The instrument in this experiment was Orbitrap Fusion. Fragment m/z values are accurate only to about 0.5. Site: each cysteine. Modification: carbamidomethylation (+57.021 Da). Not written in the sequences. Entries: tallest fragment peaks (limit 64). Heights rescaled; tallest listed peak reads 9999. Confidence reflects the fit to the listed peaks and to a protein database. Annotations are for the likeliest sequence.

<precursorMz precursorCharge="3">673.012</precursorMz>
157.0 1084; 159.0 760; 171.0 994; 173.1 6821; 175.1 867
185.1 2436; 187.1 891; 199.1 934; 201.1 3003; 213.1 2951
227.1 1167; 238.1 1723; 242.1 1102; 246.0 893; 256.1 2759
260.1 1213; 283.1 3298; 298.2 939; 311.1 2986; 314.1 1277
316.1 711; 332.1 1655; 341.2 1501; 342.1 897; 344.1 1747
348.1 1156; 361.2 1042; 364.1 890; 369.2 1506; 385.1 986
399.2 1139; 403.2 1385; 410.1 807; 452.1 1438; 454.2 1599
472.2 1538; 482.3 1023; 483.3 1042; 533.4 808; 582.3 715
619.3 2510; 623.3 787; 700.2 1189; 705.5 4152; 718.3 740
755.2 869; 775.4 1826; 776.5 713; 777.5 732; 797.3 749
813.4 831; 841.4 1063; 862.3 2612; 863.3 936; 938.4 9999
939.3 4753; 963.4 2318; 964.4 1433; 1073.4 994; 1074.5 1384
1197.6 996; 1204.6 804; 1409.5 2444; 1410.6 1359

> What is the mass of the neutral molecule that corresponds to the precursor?
2016.014 Da, calculated as (m/z − 1.00728) × 3.

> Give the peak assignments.
256.1 [y2], 862.3 [y8], 619.3 [y5], 963.4 [y9], 775.4 [y7], 238.1 [y2-H2O], 332.1 [b3], 964.4 [y9 iso1], 403.2 [y3], 1074.5 [y10-NH3], 314.1 [b3-H2O], 700.2 [b7], 482.3 [y9 2+], 1073.4 [y10-H2O], 385.1 [y3-H2O], 863.3 [y8 iso1], 199.1 [b2-H2O], 813.4 [b8], 1204.6 [y11], 718.3 [y6], 776.5 [y7 iso1]

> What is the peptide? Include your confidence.
ESDLPSAILQTSGVSEFTK(+8)
Estimated probability: 99%